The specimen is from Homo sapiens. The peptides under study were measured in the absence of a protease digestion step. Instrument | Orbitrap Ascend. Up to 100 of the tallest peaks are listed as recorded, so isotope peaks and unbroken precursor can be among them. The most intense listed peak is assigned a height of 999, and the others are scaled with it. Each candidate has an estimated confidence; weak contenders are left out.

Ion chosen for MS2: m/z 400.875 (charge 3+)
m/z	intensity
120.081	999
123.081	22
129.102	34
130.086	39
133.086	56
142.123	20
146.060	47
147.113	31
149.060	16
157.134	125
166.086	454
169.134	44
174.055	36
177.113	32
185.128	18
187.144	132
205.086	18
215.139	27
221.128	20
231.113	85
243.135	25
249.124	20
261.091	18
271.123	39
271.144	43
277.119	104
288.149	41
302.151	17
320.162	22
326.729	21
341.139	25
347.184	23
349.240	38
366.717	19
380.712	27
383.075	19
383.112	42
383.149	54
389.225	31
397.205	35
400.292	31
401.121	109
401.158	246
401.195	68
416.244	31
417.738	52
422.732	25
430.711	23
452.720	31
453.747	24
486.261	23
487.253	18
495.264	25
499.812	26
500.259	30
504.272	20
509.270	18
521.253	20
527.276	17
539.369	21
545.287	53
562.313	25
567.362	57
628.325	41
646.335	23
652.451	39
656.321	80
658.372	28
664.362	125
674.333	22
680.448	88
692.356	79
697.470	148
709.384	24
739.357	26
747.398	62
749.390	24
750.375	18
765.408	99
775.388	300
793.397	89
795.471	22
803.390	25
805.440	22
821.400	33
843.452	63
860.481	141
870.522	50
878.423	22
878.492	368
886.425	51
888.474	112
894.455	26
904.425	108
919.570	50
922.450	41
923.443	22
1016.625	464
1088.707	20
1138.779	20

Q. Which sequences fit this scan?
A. MRKEFTLEF [high]

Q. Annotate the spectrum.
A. immonium F 120.081; y1 166.086; b6-H2O 775.388; a5 664.362; b7-H2O 888.474; y2-H2O 277.119; a6 765.408; b6 793.397; b5 692.356; b4 545.287; b2 288.149; b2-NH3 271.123; b6 2+ 397.205; b3 416.244; b7 2+ 453.747; b4-H2O 527.276

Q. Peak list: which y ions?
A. y1.

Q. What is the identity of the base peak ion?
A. The peak at m/z 120.081 comes from immonium F, that is, the immonium ion of phenylalanine.

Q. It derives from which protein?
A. Sarcoplasmic/endoplasmic reticulum calcium ATPase 3 (ATP2A3, Q93084), residues 479 to 487.